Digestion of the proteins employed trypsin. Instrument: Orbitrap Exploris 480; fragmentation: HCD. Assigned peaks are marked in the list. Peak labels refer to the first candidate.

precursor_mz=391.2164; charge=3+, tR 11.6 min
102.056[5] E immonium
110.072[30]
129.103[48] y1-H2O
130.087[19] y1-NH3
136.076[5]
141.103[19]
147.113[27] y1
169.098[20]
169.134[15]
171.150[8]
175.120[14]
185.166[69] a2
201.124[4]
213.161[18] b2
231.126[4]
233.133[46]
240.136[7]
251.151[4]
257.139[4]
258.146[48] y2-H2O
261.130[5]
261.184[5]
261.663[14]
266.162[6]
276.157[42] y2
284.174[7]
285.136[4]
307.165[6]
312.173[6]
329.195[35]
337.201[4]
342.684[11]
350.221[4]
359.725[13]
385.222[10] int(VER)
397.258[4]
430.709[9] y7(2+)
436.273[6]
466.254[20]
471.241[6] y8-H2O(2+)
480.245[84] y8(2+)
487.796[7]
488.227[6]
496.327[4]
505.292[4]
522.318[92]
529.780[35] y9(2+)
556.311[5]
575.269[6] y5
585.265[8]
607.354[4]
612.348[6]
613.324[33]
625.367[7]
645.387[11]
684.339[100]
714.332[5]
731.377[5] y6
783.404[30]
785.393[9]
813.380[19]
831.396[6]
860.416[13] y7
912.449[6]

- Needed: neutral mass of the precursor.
  The calculation (m/z − 1.00728) × 3 returns 1170.627 Da.

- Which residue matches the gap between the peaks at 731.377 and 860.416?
  The distance between the peaks is 129.039, which fits the residue mass of glutamate (E), 129.043.

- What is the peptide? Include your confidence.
  LVVERPSDEK
Chance of being right: 0.99
Probable second peptide in the scan: AKHVLEVLHK (3+), giving 284.174 = y2; 337.201 = b3; 397.258 = y3; 436.273 = b4; 496.327 = y4; 625.367 = y5